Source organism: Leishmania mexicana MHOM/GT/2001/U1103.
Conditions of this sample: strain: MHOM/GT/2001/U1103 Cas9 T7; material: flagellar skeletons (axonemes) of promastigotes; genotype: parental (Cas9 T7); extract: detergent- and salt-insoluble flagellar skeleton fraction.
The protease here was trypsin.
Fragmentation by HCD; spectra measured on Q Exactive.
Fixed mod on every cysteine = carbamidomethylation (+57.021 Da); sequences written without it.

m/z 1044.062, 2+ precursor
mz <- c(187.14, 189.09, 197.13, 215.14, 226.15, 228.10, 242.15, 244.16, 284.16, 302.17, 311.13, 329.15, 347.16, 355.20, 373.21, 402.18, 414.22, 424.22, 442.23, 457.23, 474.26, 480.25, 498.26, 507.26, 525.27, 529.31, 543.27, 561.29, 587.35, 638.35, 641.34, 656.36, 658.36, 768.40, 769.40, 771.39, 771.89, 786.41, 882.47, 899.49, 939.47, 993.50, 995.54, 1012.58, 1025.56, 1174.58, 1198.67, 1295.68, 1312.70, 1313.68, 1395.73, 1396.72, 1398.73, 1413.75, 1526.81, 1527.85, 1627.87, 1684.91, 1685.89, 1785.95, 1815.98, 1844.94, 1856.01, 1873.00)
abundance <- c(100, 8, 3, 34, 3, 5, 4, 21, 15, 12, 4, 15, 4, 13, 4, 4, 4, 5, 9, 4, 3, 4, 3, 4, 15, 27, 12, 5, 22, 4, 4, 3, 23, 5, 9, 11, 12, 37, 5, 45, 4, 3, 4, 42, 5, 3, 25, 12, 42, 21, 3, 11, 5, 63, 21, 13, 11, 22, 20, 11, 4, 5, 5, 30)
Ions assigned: y_2 +PK at 244.16, y_3 +E at 373.21, y_4 +R at 529.31, y_5 +E at 658.36, y_6 +Q at 786.41, y_7 +L at 899.49, y_8 +L at 1012.58, y_9 +W at 1198.67, y_10 +N at 1312.70, y_11 +T at 1413.75, y_13 +TL at 1627.87, y_14 +G at 1684.91, y_15 +T at 1785.95, y_16 +S at 1873.00, b_2 +TI at 215.14, b_3 +S at 302.17, b_6 +TGT at 561.29, y_2-H2O at 226.15, y_3-H2O at 355.20, y_6-H2O at 768.40, y_7-NH3 at 882.47, y_8-NH3 at 995.54, y_10-NH3 at 1295.68, y_11-H2O at 1395.73, y_11-NH3 at 1396.72, b_2-H2O at 197.13, b_3-H2O at 284.16, b_5-H2O at 442.23, b_6-H2O at 543.27, b_7-H2O at 656.36, a_2 at 187.14, internal ST at 189.09, internal LQ at 242.15, internal STGT at 347.16, internal TNW at 402.18, internal NWL at 414.22
Best match: TISTGTLTNWLLQEREPK
P(correct): 99%
Chemical formula: C92H151N25O30
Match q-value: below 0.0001
Source protein: Uncharacterized protein (LMXM_34_3900, E9B6R8)
Location: 130-147
Precursor neutral mass: 2086.109 Da
Residues whose order the peaks leave open: T1-I2, P17-K18